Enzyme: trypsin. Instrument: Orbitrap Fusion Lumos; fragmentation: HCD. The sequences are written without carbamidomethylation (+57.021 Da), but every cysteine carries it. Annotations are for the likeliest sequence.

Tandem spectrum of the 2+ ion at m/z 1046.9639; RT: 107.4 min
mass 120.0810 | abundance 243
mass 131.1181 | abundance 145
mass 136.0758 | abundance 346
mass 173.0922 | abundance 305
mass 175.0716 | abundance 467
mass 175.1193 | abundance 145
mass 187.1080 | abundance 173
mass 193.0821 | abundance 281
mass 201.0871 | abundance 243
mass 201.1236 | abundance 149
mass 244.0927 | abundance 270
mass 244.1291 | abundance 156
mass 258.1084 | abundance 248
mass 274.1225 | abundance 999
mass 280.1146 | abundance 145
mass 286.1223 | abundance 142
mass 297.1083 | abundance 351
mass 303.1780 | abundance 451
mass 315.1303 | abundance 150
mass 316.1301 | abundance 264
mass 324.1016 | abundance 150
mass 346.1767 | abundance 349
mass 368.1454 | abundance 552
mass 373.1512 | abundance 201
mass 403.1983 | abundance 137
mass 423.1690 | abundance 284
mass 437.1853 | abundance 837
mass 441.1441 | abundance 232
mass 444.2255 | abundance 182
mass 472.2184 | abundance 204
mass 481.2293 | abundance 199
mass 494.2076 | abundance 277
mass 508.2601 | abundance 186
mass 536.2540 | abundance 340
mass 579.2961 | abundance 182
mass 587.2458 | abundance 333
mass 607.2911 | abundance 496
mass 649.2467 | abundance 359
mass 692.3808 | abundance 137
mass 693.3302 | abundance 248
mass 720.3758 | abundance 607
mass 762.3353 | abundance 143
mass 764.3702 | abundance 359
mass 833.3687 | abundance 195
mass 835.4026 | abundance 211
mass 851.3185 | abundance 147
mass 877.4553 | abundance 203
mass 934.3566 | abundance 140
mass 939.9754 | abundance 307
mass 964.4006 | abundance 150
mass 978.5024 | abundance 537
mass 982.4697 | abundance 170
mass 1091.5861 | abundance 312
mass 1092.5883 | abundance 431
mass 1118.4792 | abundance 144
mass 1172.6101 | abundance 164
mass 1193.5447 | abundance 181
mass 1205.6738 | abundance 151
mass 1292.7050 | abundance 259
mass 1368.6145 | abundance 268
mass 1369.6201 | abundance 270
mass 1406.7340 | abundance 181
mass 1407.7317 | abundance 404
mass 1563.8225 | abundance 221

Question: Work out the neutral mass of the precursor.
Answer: 2091.913 Da [(m/z − 1.00728) × 2].

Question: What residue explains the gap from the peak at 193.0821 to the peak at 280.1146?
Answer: That is a gap of 87.0325, so it matches serine (S) (residue mass 87.0320).

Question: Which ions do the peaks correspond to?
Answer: 193.0821 is y2; 280.1146 is y3; 274.1225 is b2; 437.1853 is b3; 536.2540 is b4; 607.2911 is b5; 720.3758 is b6; 835.4026 is b7; 982.4697 is b8; 1368.6145 is b11; 175.0716 is y2-H2O; 964.4006 is y10-H2O; 508.2601 is a4; 579.2961 is a5; 692.3808 is a6; 244.1291 is int. ATA; 423.1690 is int. CYV; 494.2076 is int. CYVA; 120.0810 is imm F; 136.0758 is imm Y; 1369.6201 is b11 13C

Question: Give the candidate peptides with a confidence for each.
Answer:
1. LCYVALDFEQEMATAASSS - almost certain

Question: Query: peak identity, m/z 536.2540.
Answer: You are looking at b4 at m/z 536.2540, which corresponds to the first 4 residues (LCYV), charge 1+.

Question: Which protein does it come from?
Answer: Actin, cytoplasmic 2 (Actg1, P63260), residues 216 to 234; the same sequence is also encoded elsewhere (other genes: 1).

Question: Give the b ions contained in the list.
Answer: b2, b3, b4, b5, b6, b7, b8 and b11.

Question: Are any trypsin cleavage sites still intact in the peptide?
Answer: No missed cleavages.